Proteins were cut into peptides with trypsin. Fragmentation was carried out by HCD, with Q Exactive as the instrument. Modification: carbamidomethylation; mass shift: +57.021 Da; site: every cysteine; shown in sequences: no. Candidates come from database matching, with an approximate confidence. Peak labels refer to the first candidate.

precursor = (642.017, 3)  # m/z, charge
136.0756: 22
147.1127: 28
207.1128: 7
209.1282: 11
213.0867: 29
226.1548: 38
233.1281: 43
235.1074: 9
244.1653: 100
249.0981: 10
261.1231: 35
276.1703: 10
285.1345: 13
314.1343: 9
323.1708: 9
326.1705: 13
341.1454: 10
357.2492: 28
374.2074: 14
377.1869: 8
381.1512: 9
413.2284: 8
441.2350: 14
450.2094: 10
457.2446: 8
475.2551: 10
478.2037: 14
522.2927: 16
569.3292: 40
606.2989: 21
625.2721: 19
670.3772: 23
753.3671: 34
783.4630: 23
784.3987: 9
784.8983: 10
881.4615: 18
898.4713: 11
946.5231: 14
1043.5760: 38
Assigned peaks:
- 147.1127: y1+
- 244.1653: y2+
- 357.2492: y3+
- 569.3292: y5+
- 670.3772: y6+
- 783.4630: y7+
- 946.5231: y8+
- 1043.5760: y9+
- 522.2927: y9++
- 898.4713: y15++
- 226.1548: b2+
- 606.2989: b5+
- 753.3671: b6+
- 377.1869: b6++
- 881.4615: b7+
- 441.2350: b7++
- 784.3987: b13++
- 209.1282: b2-NH3+
- 323.1708: b3-H2O+
- 213.0867: int. PD
- 233.1281: int. PY-CO
- 261.1231: int. PY
- 276.1703: int. FK
- 285.1345: int. HF
- 314.1343: int. TPD
- 326.1705: int. PDL
- 341.1454: int. PDQ
- 374.2074: int. PYL
- 381.1512: int. DQH
- 413.2284: int. HFK
- 475.2551: int. PYLT
- 478.2037: int. PDQH
- 625.2721: int. PDQHF
- 136.0756: Y immonium
- 784.8983: b13++ isotope
Putative peptide: KPDQHFKPYLTPDLPK [almost certain, 99%]
Modifications: none
Elemental formula: C91H138N22O24
Theoretical neutral mass: 1923.0254 Da
Share of listed intensity explained: 94%
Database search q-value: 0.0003
Neutral mass: 1923.029 Da